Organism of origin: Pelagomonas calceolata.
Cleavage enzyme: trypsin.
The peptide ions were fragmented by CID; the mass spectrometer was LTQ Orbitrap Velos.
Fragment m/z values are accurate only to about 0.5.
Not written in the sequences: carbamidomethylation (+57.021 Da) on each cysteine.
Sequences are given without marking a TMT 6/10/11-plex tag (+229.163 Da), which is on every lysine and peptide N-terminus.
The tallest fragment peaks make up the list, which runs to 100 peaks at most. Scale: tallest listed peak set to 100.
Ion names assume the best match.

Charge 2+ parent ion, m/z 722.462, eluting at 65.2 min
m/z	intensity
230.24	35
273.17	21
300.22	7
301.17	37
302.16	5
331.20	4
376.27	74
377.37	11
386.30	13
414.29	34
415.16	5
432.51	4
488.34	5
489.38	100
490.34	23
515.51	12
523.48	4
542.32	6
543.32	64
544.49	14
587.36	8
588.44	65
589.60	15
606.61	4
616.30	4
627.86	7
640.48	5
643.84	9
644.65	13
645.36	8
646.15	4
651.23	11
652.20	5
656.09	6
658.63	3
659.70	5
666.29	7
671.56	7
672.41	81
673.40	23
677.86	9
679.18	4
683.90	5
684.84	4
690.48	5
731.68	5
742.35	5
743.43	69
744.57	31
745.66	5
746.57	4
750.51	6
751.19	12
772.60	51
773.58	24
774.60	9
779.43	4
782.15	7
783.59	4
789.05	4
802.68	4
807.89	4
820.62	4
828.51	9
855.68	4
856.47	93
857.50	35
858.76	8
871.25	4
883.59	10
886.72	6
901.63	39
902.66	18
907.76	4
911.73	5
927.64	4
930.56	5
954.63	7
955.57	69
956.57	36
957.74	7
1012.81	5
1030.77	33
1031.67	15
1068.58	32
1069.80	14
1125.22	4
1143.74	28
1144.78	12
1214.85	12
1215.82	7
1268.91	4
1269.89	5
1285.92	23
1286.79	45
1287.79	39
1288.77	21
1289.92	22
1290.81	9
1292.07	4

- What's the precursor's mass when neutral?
  1442.909 Da, where the mass equals 2 times (m/z − 1.00728).

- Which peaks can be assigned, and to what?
  * 489.38 = y2
* 856.47 = b6
* 672.41 = b4
* 376.27 = y1
* 743.43 = b5
* 955.57 = b7
* 588.44 = y3
* 543.32 = b3
* 772.60 = y5
* 901.63 = y6
* 301.17 = b1
* 956.57 = b7 M+1
* 857.50 = b6 M+1
* 414.29 = b2
* 1030.77 = y7
* 1068.58 = b8
* 744.57 = b5 M+1
* 1143.74 = y8
* 773.58 = y5 M+1
* 673.40 = b4 M+1
* 490.34 = y2 M+1
* 273.17 = a1
* 902.66 = y6 M+1
* 589.60 = y3 M+1
* 1031.67 = y7 M+1
* 544.49 = b3 M+1
* 386.30 = a2
* 1144.78 = y8 M+1
* 377.37 = y1 M+1
* 883.59 = y6-H2O
* 828.51 = a6
* 415.16 = b2 M+1

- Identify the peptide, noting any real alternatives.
  ALEEALVLK
Assignment confidence: very strong, 99%
Other possibilities: none